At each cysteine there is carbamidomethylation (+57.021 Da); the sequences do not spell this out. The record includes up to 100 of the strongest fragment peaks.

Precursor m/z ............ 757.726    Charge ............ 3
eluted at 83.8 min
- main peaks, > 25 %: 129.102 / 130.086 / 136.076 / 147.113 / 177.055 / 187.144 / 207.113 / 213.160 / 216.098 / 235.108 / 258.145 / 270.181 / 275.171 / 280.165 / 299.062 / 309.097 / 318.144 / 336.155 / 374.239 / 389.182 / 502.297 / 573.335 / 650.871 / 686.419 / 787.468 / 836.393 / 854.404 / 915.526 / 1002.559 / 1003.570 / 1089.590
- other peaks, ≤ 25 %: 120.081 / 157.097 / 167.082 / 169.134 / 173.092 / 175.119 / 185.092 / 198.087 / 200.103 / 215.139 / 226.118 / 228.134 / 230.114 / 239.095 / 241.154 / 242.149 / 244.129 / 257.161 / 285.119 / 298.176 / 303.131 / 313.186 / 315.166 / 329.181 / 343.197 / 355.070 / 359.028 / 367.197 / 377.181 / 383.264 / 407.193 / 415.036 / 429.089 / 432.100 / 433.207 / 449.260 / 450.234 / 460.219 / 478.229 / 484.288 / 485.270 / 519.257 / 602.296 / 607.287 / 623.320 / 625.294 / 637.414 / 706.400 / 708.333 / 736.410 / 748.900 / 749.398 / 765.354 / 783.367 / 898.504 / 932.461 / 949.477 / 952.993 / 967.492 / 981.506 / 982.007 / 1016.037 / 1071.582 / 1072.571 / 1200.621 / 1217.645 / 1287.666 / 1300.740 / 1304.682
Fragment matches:
120.081	F immonium
129.102	y1-H2O
130.086	y1-NH3
136.076	Y immonium
147.113	y1
173.092	int. AT
187.144	int. TL-CO
198.087	int. SQ-H2O
200.103	int. AQ
207.113	a2
215.139	int. TL
216.098	int. SQ
226.118	int. ATA-H2O
228.134	int. QV
230.114	int. QT
235.108	b2
242.149	int. GAL
244.129	int. ATA
257.161	y2-H2O
258.145	y2-NH3
275.171	y2
285.119	int. SQS-H2O
303.131	int. SQS
313.186	int. LAQ
315.166	int. ATAA
318.144	b3-H2O
329.181	int. LSQ
336.155	b3
343.197	int. QTL
374.239	y3
377.181	int. AFTG
389.182	b4-H2O
407.193	b4
449.260	y8-H2O 2+
450.234	a5
460.219	b5-H2O
478.229	b5
484.288	y4-H2O
485.270	y4-NH3
502.297	y4
573.335	y5
607.287	b6-H2O
625.294	b6
686.419	y6
708.333	b7-H2O
765.354	b8-H2O
783.367	b8
787.468	y7
836.393	b9-H2O
854.404	b9
898.504	y8-NH3
915.526	y8
949.477	b10-H2O
967.492	b10
1002.559	y9
1071.582	y10-H2O
1072.571	y10-NH3
1089.590	y10
1200.621	y11-NH3
1217.645	y11
1304.682	y12
Shortlist:
1. YATAAFTGALSQSSQTLAQVQK | 0.99
PTMs: none; Elemental formula: C99H159N27O34; Calculated mass: 2270.1543 Da; Backbone bonds with an ion: 19 of 21; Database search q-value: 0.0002; Protein match: ATP synthase subunit 5, mitochondrial (A0A0F7SL48); Location: 35-56; Neutral mass: 2270.156 Da

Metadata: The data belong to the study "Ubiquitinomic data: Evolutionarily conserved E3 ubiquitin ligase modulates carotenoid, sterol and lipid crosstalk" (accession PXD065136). Origin (species): Phaffia rhodozyma. Experimental condition: strain: CBS 6938; material: cells; time: 12 h culture; extract: K-ε-GG ubiquitin remnant peptide enrichment. Digested with trypsin. Mass spectrometer Q Exactive HF-X, fragmentation HCD.